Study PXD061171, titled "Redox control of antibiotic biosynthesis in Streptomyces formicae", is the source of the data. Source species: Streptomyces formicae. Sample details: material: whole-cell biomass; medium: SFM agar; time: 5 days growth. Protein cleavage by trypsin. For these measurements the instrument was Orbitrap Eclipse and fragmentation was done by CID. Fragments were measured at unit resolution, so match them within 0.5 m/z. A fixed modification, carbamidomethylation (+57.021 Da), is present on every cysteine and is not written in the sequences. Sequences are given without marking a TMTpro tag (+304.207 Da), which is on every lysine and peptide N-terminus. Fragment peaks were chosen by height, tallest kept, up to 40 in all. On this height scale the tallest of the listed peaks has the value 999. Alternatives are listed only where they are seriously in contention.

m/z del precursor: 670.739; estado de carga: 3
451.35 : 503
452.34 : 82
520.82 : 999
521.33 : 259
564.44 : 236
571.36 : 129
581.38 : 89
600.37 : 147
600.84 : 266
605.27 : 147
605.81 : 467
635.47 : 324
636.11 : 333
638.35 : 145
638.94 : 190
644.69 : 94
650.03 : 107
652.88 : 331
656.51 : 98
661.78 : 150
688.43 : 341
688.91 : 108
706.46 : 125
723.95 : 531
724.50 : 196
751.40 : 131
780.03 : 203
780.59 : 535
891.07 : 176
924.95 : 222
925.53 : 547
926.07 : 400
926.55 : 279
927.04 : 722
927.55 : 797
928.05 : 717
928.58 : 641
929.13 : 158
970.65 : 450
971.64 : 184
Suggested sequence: SKTDTYAAIK
Chance of being right: 99%
Chemical formula: C72[13C]21H155N15[15N]6O26
Share of listed intensity explained: 42%
Bonds covered: 7 of 9
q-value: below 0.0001
Species: Streptomyces formicae
Precursor neutral mass: 2009.195 Da
Residues the ladder does not order: S1-T3
Peak annotations: 520.82 is b4^2 | 925.53 is b3 | 780.59 is b9^2 | 723.95 is b8^2 | 451.35 is y1 | 970.65 is y6 | 688.43 is b7^2 | 652.88 is b6^2 | 635.47 is y3 | 564.44 is y2 | 971.64 is y6+i | 571.36 is b5^2 | 706.46 is y4 | 452.34 is y1+i